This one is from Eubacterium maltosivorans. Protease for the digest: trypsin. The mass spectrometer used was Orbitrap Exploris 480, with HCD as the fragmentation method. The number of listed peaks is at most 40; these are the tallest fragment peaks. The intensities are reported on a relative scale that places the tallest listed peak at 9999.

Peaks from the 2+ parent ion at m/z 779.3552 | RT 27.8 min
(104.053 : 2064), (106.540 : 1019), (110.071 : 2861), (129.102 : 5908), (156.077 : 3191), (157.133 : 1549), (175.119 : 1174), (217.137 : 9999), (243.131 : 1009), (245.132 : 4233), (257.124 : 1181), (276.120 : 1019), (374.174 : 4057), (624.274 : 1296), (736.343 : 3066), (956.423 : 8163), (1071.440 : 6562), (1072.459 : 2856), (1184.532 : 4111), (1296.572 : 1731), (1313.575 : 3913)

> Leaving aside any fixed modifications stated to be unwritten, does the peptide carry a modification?
The answer is no.

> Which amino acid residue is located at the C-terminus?
Arginine, written R.

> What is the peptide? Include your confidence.
MIELDGYNDNFAR [99%]

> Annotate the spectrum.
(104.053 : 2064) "imm(M)", (106.540 : 1019) "unknown", (110.071 : 2861) "unknown", (129.102 : 5908) "unknown", (156.077 : 3191) "unknown", (157.133 : 1549) "unknown", (175.119 : 1174) "y1+", (217.137 : 9999) "a2+", (243.131 : 1009) "unknown", (245.132 : 4233) "b2+", (257.124 : 1181) "unknown", (276.120 : 1019) "unknown", (374.174 : 4057) "b3+", (624.274 : 1296) "unknown", (736.343 : 3066) "y6+", (956.423 : 8163) "y8+", (1071.440 : 6562) "y9+", (1072.459 : 2856) "unknown", (1184.532 : 4111) "y10+", (1296.572 : 1731) "unknown", (1313.575 : 3913) "y11+"

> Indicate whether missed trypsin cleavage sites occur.
No.

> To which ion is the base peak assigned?
At m/z 217.137: a2+, corresponding to the first 2 residues (MI), charge 1+, minus CO.